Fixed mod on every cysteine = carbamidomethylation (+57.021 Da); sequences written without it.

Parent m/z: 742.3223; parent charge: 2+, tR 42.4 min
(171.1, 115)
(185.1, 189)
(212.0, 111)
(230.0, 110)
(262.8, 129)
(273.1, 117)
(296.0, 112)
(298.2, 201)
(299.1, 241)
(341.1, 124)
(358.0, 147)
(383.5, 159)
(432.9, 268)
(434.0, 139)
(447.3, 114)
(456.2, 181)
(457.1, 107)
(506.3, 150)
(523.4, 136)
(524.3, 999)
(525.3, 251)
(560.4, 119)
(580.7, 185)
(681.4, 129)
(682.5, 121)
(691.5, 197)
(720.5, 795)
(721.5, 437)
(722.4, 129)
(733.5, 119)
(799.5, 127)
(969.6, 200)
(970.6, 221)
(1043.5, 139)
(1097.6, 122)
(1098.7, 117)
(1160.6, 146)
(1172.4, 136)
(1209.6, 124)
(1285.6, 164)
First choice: TPLEDYSGECFR[+10.0083] 0.80; else anything else 0.20
Observed mass: 1482.630 Da
Annotation:
y1 +R[+10.0083]	185.1
y6²⁺	383.5
y8 +DY	1043.5
y9 +E	1172.4
y10 +L	1285.6
a2	171.1
precursor-H2O²⁺	733.5

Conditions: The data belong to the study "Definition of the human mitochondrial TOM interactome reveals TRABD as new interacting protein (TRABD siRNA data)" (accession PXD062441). Sample organism: Homo sapiens. Sample details: strain: HEK293 Flp-In T-REx; material: whole cell lysate; medium: SILAC DMEM high glucose with 10% dialyzed FBS; time: 72 h after siRNA transfection; silac mix: TRABD siRNA versus non-targeting siRNA. For digestion, trypsin was used. Instrument = Orbitrap Ascend; fragmentation = HCD. Fragment tolerance: 0.5 m/z.